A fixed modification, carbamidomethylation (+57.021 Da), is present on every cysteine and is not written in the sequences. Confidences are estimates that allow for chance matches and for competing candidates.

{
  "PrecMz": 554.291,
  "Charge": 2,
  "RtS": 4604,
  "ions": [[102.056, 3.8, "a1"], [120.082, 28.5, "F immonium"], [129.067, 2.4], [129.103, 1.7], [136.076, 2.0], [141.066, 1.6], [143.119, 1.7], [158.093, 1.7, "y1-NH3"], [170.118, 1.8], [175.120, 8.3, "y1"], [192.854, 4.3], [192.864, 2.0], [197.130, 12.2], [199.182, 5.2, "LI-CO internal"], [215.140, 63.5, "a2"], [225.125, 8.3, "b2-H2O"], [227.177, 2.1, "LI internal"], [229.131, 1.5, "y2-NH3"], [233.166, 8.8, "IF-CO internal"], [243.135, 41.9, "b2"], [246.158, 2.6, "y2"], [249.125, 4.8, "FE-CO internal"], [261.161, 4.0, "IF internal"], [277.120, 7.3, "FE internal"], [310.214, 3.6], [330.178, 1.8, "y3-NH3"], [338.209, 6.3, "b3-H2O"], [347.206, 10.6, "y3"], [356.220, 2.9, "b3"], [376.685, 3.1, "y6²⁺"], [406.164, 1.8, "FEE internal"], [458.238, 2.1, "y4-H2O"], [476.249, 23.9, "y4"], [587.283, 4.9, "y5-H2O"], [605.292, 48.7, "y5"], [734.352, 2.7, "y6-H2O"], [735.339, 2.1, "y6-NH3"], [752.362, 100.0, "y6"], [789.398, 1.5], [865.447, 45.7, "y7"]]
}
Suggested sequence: ELIFEETAR
Probability correct: 0.70
Other contenders: ELIFQ(deam)ETAR (confidence 0.20)
More than one sequence is compatible with the scan.
Observed mass: 1106.567 Da

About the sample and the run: Species sampled: Homo sapiens. The sample: material: saliva; clinical group: healthy; fraction: 3. Peptides were produced with trypsin as the protease. Fragmentation: HCD.